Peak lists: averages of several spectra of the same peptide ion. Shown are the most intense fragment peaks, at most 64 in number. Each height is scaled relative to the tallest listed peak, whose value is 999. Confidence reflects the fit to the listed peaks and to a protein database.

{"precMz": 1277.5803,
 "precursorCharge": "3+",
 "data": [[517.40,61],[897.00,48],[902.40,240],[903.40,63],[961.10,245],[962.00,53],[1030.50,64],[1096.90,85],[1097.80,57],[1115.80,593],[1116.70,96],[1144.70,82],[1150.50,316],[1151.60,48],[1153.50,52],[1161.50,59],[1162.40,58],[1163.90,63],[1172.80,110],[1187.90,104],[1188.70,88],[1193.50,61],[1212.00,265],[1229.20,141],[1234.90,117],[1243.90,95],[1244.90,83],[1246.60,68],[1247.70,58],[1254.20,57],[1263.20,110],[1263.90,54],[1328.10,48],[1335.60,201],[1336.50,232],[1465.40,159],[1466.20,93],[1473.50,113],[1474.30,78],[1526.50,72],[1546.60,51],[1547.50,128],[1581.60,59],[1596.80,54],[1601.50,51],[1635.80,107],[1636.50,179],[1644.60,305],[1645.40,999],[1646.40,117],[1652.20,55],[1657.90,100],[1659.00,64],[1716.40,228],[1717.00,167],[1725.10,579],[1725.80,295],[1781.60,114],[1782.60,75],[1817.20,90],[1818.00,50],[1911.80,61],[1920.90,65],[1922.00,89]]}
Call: TPAIC[+57.0215]PVFC[+57.0215]DYYNPPDKHEWFYKPC[+57.0215]GAPC[+57.0215]LK, probability 0.99
What each peak is: y4 at 517.40, y14++ at 897.00, y8 at 902.40, y8 isotope at 903.40, y15++ at 961.10, y9 at 1030.50, y26+++ at 1096.90, y18++ at 1115.80, y27+++ at 1150.50, b10 at 1161.50, y19++ at 1172.80, y28+++ at 1187.90, y10 at 1193.50, b30+++ at 1229.20, y30+++ at 1243.90, y20++ at 1254.20, y21++ at 1335.60, b23++ at 1465.40, y23++ at 1473.50, y24++ at 1546.60, b13 at 1601.50, y26-H2O++ at 1635.80, y26++ at 1644.60, b27++ at 1657.90, y27++ at 1725.10, y28++ at 1781.60, y29++ at 1817.20, y15 at 1920.90, y15 isotope at 1922.00

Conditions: Taxonomy: Gallus gallus. The technique used to fragment the peptides was CID. The fragment scans are low resolution (about ±0.5 m/z).